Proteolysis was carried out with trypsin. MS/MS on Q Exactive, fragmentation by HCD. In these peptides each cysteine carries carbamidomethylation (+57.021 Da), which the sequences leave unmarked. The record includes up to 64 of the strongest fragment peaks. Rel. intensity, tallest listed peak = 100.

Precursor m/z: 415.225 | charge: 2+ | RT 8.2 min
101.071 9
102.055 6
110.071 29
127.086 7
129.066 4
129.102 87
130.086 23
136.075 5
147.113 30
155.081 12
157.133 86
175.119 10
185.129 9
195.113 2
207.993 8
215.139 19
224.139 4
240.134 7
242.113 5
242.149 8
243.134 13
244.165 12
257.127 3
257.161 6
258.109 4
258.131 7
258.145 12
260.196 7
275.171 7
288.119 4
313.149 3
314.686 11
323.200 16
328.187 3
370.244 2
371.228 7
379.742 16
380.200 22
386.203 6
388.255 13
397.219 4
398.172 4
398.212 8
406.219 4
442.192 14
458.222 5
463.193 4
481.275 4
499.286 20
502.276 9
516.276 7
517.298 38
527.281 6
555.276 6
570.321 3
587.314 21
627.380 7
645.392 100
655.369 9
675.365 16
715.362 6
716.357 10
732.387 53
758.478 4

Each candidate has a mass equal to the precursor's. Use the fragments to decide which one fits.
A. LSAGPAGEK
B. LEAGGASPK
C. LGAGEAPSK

Pick B, LEAGGASPK. Matched b and y ion counts: 2 for A, 6 for B and 3 for C.

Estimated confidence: high, 90%
Peaks accounted for: 102.055 (Imm-E); 129.102 (y1-H2O); 130.086 (y1-NH3); 147.113 (y1); 215.139 (a2); 243.134 (b2); 244.165 (y2); 406.219 (parent-H2O++); 516.276 (y6); 587.314 (y7); 716.357 (y8)